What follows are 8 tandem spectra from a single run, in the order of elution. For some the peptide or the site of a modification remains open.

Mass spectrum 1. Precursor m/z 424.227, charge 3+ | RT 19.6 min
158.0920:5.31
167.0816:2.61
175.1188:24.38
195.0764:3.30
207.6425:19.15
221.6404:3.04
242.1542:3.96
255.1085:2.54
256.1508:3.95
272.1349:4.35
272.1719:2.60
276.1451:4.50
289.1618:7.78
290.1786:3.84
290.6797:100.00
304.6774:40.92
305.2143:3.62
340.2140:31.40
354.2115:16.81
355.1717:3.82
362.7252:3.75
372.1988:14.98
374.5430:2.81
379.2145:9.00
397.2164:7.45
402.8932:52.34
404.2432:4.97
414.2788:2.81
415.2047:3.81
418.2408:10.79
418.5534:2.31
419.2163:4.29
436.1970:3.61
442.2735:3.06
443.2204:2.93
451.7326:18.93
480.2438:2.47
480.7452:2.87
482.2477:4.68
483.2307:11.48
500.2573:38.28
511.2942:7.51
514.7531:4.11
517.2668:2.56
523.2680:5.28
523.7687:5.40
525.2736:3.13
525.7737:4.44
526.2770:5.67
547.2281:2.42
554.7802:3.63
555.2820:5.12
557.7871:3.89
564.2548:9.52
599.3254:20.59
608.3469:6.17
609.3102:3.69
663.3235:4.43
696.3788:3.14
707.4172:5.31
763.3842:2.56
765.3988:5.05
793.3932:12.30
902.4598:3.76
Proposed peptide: [+304.2071]-HS[-18.0106]PVQM[+15.9949]NR (confidence 0.90)
PTMs: a TMTpro tag on the N-terminus, dehydration on S2 and oxidation on M6
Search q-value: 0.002
What each peak is: 175.12 -> y1; 289.16 -> y2; 436.20 -> y3; 564.25 -> y4; 663.32 -> y5; 415.20 -> y7++; 442.27 -> b1; 221.64 -> b1++; 511.29 -> b2; 256.15 -> b2++; 608.35 -> b3; 304.68 -> b3++; 707.42 -> b4; 354.21 -> b4++; 418.24 -> b5++; 158.09 -> y1-NH3; 272.13 -> y2-NH3; 372.20 -> y3-CH4SO; 500.26 -> y4-CH4SO; 547.23 -> y4-NH3; 599.33 -> y5-CH4SO; 696.38 -> y6-CH4SO; 765.40 -> y7-CH4SO; 414.28 -> a1; 402.89 -> precursor-CH4SO+++; 418.55 -> precursor-NH3+++; 305.21 -> cleaved tag

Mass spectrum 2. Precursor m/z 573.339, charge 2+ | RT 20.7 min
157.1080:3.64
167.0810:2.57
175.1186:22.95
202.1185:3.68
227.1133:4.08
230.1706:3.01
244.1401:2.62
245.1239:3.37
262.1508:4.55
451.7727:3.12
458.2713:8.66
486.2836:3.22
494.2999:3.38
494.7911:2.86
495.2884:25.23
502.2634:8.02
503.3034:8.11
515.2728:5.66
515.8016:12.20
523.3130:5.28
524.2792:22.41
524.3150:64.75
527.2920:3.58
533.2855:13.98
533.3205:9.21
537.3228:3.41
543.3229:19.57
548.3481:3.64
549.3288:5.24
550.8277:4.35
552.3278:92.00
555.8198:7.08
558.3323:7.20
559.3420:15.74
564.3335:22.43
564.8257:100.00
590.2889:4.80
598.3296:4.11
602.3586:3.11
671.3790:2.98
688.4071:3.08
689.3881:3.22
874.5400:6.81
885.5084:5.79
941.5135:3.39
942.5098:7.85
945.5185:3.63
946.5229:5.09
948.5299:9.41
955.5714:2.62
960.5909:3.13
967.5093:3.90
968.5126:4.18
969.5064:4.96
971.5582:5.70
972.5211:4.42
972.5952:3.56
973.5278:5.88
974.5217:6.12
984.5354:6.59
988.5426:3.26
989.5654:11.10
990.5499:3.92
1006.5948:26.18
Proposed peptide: [+304.2071]-SRAS[-18.0106]PVSR (confidence 0.55) or [+304.2071]-SRASPVS[-18.0106]R (confidence 0.15) or other (confidence 0.30)
The peaks do not settle the modification site.
What each peak is under the best match: 175.12 -> y1; 262.15 -> y2; 458.27 -> y4; 527.29 -> y5; 598.33 -> y6; 548.35 -> b2; 688.41 -> b4; 971.56 -> b7; 486.28 -> b7++; 157.11 -> y1-H2O; 244.14 -> y2-H2O; 245.12 -> y2-NH3; 602.36 -> b3-NH3; 671.38 -> b4-NH3; 564.33 -> precursor-H2O++; 564.83 -> precursor-NH3++

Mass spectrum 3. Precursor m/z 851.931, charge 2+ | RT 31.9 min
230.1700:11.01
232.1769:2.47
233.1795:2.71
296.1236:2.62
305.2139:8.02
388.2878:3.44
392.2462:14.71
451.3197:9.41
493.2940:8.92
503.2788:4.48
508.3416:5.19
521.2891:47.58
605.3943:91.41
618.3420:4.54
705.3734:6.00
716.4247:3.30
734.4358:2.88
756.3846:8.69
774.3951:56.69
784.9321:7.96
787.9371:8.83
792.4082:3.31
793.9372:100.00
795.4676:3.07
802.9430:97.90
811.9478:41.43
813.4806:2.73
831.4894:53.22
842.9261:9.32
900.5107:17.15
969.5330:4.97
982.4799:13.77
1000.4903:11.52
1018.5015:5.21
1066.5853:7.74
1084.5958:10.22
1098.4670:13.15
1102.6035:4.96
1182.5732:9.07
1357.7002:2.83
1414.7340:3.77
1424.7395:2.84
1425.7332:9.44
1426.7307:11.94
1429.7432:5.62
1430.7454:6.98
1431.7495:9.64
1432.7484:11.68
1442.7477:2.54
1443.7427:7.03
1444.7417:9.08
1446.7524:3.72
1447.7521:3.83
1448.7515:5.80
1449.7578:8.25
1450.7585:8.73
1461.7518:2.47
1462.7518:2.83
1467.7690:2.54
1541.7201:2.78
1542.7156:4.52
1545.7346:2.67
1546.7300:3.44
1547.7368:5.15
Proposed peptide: [+304.2071]-SEPSS[+79.9663]PEPGK[+304.2071] (confidence 0.99)
PTMs: a TMTpro tag on the N-terminus, phosphorylation on S5 and a TMTpro tag on K10
Specificity: one end was not made by the enzyme
What each peak is: 451.32 -> y1; 508.34 -> y2; 605.39 -> y3; 734.44 -> y4; 831.49 -> y5; 1182.57 -> y8; 392.25 -> b1; 521.29 -> b2; 618.34 -> b3; 705.37 -> b4; 1098.47 -> b7; 716.42 -> y4-H2O; 813.48 -> y5-H2O; 900.51 -> y6-H3PO4; 1084.60 -> y8-H3PO4; 503.28 -> b2-H2O; 774.40 -> b5-H3PO4; 1000.49 -> b7-H3PO4; 493.29 -> a2; 802.94 -> precursor-H3PO4++; 842.93 -> precursor-H2O++; 305.21 -> cleaved tag

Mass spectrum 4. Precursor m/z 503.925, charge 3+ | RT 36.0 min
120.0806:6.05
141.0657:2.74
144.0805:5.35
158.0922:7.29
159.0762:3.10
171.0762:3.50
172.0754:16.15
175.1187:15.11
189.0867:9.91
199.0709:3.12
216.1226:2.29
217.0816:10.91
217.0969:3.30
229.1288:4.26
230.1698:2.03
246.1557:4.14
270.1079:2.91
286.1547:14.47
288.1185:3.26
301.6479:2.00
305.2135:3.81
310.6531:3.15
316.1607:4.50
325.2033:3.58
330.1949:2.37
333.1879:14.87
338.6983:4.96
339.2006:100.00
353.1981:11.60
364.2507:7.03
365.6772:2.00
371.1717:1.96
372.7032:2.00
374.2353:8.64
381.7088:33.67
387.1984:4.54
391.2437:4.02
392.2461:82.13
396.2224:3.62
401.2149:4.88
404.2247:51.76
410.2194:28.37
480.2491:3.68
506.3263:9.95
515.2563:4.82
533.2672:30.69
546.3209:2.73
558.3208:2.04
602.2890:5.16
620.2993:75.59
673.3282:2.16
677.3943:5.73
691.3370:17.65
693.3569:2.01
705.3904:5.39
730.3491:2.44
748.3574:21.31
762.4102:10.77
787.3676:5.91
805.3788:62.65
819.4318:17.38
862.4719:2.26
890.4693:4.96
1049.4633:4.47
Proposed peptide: [+304.2071]-SPS[-18.0106]FGGASEASAR (confidence 0.85) or other (confidence 0.15)
PTMs: a TMTpro tag on the N-terminus and dehydration on S3
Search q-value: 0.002
What each peak is: 175.12 -> y1; 246.16 -> y2; 333.19 -> y3; 404.22 -> y4; 533.27 -> y5; 620.30 -> y6; 310.65 -> y6++; 691.34 -> y7; 748.36 -> y8; 805.38 -> y9; 392.25 -> b1; 558.32 -> b3; 705.39 -> b4; 762.41 -> b5; 819.43 -> b6; 890.47 -> b7; 158.09 -> y1-NH3; 229.13 -> y2-NH3; 316.16 -> y3-NH3; 387.20 -> y4-NH3; 515.26 -> y5-H2O; 602.29 -> y6-H2O; 301.65 -> y6-H2O++; 673.33 -> y7-H2O; 730.35 -> y8-H2O; 365.68 -> y8-H2O++; 787.37 -> y9-H2O; 364.25 -> a1; 677.39 -> a4; 862.47 -> a7; 141.07 -> AS-H2O internal; 159.08 -> AS internal; 189.09 -> SE-CO internal; 199.07 -> SE-H2O internal; 217.08 -> SE internal; 217.10 -> S[-18.0106]F internal; 270.11 -> ASE-H2O internal; 288.12 -> ASE internal; 371.17 -> PS[-18.0106]FG internal; 120.08 -> Imm-F; 305.21 -> cleaved tag

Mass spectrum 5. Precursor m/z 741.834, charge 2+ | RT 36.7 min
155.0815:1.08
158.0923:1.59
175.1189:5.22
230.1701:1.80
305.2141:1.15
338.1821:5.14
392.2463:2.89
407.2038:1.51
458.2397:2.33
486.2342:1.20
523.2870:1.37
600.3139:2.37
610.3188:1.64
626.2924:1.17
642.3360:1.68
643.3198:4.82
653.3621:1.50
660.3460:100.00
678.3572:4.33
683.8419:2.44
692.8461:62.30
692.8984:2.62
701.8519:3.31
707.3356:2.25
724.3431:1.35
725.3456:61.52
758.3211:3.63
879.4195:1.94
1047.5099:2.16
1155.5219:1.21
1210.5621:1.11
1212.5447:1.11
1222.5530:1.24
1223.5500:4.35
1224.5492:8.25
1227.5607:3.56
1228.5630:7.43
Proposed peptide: [+304.2071]-SMSDPGVS[+79.9663]YR (confidence 0.99)
PTMs: a TMTpro tag on the N-terminus and phosphorylation on S8
Specificity: one end was not made by the enzyme
What each peak is: 175.12 -> y1; 338.18 -> y2; 758.32 -> y6; 392.25 -> b1; 523.29 -> b2; 610.32 -> b3; 725.35 -> b4; 879.42 -> b6; 158.09 -> y1-NH3; 407.20 -> y3-H3PO4; 660.35 -> y6-H3PO4; 707.34 -> b4-H2O; 1047.51 -> b8-H3PO4; 1210.56 -> b9-H3PO4; 692.85 -> precursor-H3PO4++; 155.08 -> PG internal; 305.21 -> cleaved tag

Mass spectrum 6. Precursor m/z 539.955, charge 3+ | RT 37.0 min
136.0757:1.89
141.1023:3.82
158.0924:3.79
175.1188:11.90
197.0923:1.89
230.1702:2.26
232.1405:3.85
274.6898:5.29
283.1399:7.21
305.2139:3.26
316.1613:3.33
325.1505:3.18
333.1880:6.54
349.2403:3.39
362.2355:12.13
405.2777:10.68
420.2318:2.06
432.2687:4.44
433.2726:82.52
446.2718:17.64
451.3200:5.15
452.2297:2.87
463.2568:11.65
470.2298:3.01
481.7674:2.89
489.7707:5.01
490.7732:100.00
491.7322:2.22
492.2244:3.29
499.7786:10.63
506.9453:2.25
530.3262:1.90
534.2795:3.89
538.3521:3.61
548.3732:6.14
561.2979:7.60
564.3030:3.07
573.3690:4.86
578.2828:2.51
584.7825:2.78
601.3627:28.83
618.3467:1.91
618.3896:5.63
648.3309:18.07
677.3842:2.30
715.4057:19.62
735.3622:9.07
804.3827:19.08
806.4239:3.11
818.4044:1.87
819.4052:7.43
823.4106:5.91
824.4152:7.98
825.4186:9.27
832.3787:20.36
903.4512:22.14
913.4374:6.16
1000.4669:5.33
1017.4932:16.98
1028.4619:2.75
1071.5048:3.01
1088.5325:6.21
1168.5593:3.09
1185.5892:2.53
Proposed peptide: [+304.2071]-GAPANVS[-18.0106]SSDLTGR (confidence 0.85) or other (confidence 0.15)
PTMs: a TMTpro tag on the N-terminus and dehydration on S7
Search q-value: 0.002
What each peak is: 175.12 -> y1; 232.14 -> y2; 333.19 -> y3; 446.27 -> y4; 561.30 -> y5; 648.33 -> y6; 735.36 -> y7; 804.38 -> y8; 903.45 -> y9; 452.23 -> y9++; 1017.49 -> y10; 1088.53 -> y11; 1185.59 -> y12; 362.24 -> b1; 433.27 -> b2; 530.33 -> b3; 601.36 -> b4; 715.41 -> b5; 158.09 -> y1-NH3; 316.16 -> y3-NH3; 1000.47 -> y10-NH3; 1071.50 -> y11-NH3; 1168.56 -> y12-NH3; 584.78 -> y12-NH3++; 405.28 -> a2; 573.37 -> a4; 534.28 -> precursor-NH3+++; 283.14 -> PAN internal; 305.21 -> cleaved tag

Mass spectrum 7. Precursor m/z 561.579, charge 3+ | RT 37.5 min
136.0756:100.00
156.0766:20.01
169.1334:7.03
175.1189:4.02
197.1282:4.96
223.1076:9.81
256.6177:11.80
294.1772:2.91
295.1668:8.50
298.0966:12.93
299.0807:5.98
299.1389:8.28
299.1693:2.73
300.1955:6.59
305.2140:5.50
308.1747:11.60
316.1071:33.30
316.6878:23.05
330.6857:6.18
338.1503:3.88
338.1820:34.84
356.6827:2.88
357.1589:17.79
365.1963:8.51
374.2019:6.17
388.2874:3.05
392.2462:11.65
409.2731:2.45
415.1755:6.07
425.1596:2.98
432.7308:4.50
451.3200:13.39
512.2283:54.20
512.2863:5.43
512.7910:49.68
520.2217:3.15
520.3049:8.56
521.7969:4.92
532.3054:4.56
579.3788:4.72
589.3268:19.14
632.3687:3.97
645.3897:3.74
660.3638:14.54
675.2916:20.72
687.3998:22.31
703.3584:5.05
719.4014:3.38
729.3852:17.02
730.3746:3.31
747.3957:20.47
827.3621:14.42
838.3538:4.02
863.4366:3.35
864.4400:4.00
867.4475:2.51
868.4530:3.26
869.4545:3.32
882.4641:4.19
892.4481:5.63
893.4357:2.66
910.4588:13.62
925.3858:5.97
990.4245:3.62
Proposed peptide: [+304.2071]-SQS[+79.9663]ASYYPVC[+57.0215]H (confidence 0.99)
PTMs: a TMTpro tag on the N-terminus, phosphorylation on S3 and carbamidomethylation on C10
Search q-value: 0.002
Specificity: one end was not made by the enzyme
What each peak is: 156.08 -> y1; 316.11 -> y2; 415.18 -> y3; 512.23 -> y4; 256.62 -> y4++; 675.29 -> y5; 338.15 -> y5++; 838.35 -> y6; 925.39 -> y7; 392.25 -> b1; 520.30 -> b2; 298.10 -> y2-H2O; 589.33 -> b3-H3PO4; 660.36 -> b4-H3PO4; 747.40 -> b5-H3PO4; 827.36 -> b5-H2O; 910.46 -> b6-H3PO4; 990.42 -> b6-H2O; 169.13 -> PV-CO internal; 197.13 -> PV internal; 357.16 -> PVC[+57.0215] internal; 520.22 -> YPVC[+57.0215] internal; 136.08 -> Imm-Y; 305.21 -> cleaved tag

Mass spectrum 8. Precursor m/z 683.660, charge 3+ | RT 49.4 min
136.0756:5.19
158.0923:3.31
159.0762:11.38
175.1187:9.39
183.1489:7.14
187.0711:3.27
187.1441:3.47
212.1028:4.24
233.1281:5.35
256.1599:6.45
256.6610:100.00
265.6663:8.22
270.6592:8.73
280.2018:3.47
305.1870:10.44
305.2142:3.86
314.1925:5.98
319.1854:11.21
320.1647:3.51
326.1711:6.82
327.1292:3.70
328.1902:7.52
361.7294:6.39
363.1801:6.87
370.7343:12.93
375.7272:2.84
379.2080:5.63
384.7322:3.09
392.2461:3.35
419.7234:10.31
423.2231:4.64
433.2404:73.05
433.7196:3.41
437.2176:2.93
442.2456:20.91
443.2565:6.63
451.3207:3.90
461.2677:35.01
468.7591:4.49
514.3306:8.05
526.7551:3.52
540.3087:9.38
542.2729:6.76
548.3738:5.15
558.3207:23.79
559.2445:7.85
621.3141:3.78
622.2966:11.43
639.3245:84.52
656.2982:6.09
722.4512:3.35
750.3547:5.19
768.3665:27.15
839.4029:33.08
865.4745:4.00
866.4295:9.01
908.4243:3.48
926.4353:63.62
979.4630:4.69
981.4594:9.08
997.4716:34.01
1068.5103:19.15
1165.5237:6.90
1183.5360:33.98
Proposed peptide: [+304.2071]-SS[+79.9663]PPIDAASAEPYGFR (confidence 0.98)
PTMs: a TMTpro tag on the N-terminus and phosphorylation on S2
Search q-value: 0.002
Specificity: one end was not made by the enzyme
What each peak is: 175.12 -> y1; 379.21 -> y3; 542.27 -> y4; 639.32 -> y5; 320.16 -> y5++; 768.37 -> y6; 839.40 -> y7; 926.44 -> y8; 997.47 -> y9; 1068.51 -> y10; 1183.54 -> y11; 392.25 -> b1; 559.24 -> b2; 656.30 -> b3; 866.43 -> b5; 981.46 -> b6; 158.09 -> y1-NH3; 622.30 -> y5-NH3; 750.35 -> y6-H2O; 908.42 -> y8-H2O; 979.46 -> y9-H2O; 1165.52 -> y11-H2O; 461.27 -> b2-H3PO4; 558.32 -> b3-H3PO4; 159.08 -> AS internal; 187.07 -> DA internal; 326.17 -> PID internal; 423.22 -> PPID internal; 136.08 -> Imm-Y; 305.21 -> cleaved tag

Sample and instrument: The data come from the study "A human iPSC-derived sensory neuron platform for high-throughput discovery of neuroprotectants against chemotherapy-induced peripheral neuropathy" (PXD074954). This sample is of Homo sapiens origin. The study builds a human iPSC-derived sensory neuron model of paclitaxel-induced axon degeneration and screens kinase inhibitors for neuroprotection, identifying STE20 kinases (MAP4K4, MINK1, TNIK) as targets. This dataset holds the 24 high-pH reversed-phase fractions of one TMTpro 18plex phosphoproteome multiplex, in which the compared conditions are mixed within each run. Conditions of this sample: run type: fraction series; extract: Fe-NTA phosphopeptide enrichment; fraction: 21. Digested with trypsin. Mass spectrometer: Orbitrap Ascend. Fragmentation method: HCD.